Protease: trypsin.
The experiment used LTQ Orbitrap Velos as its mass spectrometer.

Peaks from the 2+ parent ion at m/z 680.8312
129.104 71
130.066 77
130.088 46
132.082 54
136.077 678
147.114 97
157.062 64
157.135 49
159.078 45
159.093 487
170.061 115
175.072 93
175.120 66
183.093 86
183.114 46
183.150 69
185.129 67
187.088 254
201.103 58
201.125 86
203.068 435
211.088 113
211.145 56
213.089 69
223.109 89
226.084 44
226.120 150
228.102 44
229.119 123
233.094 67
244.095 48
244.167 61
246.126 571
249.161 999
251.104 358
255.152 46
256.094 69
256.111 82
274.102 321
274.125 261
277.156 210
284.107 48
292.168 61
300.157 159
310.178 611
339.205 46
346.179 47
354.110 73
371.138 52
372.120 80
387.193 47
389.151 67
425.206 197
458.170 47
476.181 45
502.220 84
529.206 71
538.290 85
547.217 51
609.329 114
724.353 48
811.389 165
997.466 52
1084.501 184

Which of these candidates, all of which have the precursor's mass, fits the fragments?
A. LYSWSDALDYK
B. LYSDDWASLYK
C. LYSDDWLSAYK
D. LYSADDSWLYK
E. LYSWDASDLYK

A
The number of matched b and y ions is 10 for A, 5 for B, 5 for C, 7 for D and 7 for E.

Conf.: near certain
Annotation: {"y1": 147.11, "y2": 310.18, "y3": 425.21, "y4": 538.29, "y5": 609.33, "y6": 724.35, "y7": 811.39, "y8": 997.47, "y9": 1084.50, "b2": 277.16, "y1-18": 129.10, "y1-17": 130.09, "y2-18": 292.17, "b3-18": 346.18, "a2": 249.16, "AL-28 internal": 157.14, "SD-28 internal": 175.07, "AL internal": 185.13, "LD-28 internal": 201.13, "SD internal": 203.07, "YS-28 internal": 223.11, "LD internal": 229.12, "YS-18 internal": 233.09, "YS internal": 251.10, "DAL internal": 300.16, "WSD-18 internal": 371.14, "SDAL internal": 387.19, "WSD internal": 389.15, "SWSD internal": 476.18, "Imm-Y": 136.08, "Imm-W": 159.09}